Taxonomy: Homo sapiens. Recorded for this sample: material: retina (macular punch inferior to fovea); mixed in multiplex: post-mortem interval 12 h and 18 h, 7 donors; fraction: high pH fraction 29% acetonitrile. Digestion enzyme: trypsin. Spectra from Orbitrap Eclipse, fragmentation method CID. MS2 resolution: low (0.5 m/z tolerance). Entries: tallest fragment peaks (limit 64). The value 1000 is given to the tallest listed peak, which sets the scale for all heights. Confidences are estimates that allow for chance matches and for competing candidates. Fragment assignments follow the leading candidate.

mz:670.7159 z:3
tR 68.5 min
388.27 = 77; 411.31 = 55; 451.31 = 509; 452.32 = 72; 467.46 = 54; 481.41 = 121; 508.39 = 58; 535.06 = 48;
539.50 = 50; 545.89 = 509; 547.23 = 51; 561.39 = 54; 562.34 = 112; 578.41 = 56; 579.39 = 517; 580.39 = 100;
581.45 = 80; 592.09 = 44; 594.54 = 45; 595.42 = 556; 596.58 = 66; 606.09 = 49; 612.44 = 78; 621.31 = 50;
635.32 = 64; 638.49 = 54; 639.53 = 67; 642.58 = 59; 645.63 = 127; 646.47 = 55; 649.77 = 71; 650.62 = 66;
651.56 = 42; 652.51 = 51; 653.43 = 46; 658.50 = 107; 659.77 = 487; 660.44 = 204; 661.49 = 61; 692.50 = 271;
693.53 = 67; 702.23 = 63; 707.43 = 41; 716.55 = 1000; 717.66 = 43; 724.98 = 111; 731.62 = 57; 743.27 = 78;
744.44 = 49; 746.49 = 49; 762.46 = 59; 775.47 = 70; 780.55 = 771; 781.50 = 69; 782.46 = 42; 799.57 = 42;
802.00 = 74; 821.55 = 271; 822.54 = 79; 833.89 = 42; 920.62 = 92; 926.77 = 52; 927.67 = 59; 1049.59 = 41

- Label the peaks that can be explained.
  y1+ 451.31; y2+ 579.39; y3+ 692.50; y4+ 821.55; y5+ 920.62; y6+ 1049.59; b3+ 612.44; b4+ 775.47; b5++ 481.41; b6++ 545.89; b7++ 595.42; b8++ 659.77; b9++ 716.55; b10++ 780.55; y2-H2O+ 561.39; y2-NH3+ 562.34; y1+ 13C 452.32; y2+ 13C 580.39; y3+ 13C 693.53; y4+ 13C 822.54

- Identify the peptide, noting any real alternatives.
  * (+304.21)-GIHYWEVELQK(+304.21) (prob. 0.99)

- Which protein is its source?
  E3 ubiquitin/ISG15 ligase TRIM25 (TRIM25, Q14258), residues 510 to 520.

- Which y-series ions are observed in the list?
  y1, y2, y3, y4, y5 and y6.